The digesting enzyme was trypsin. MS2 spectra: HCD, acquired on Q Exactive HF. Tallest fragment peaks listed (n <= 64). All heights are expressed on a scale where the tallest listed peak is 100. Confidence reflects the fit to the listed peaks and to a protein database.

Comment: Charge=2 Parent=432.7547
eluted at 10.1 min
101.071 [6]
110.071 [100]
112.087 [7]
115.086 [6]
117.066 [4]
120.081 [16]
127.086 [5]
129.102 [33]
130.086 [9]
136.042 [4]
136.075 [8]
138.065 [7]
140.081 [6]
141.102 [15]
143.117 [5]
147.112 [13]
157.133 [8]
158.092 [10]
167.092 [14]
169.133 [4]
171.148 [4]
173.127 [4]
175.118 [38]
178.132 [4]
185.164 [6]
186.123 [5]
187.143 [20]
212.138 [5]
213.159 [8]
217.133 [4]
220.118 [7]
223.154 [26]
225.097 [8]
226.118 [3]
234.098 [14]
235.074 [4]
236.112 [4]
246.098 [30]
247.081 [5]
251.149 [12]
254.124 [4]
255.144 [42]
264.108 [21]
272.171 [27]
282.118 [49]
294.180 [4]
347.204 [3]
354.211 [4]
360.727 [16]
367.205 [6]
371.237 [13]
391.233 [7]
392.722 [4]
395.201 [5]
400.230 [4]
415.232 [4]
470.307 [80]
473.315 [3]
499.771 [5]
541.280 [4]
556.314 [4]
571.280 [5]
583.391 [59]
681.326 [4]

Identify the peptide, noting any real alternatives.
GSHIVVPR (secure)

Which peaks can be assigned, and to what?
110.071 (Imm-H), 112.087 (Imm-R-NH3), 117.066 (a2), 158.092 (y1-NH3), 175.118 (y1), 185.164 (int(IV-CO)), 213.159 (int(IV)), 223.154 (int(HI-CO)), 225.097 (int(SH)), 251.149 (int(HI)), 254.124 (a3), 255.144 (y2-NH3), 264.108 (b3-H2O), 272.171 (y2), 282.118 (b3), 354.211 (y3-NH3), 360.727 (y6 2+), 367.205 (a4), 371.237 (y3), 395.201 (b4), 470.307 (y4), 583.391 (y5)

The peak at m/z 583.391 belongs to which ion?
Peak at m/z 583.391, assigned y5: the last 5 residues (IVVPR), charge 1+.

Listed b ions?
b3 and b4.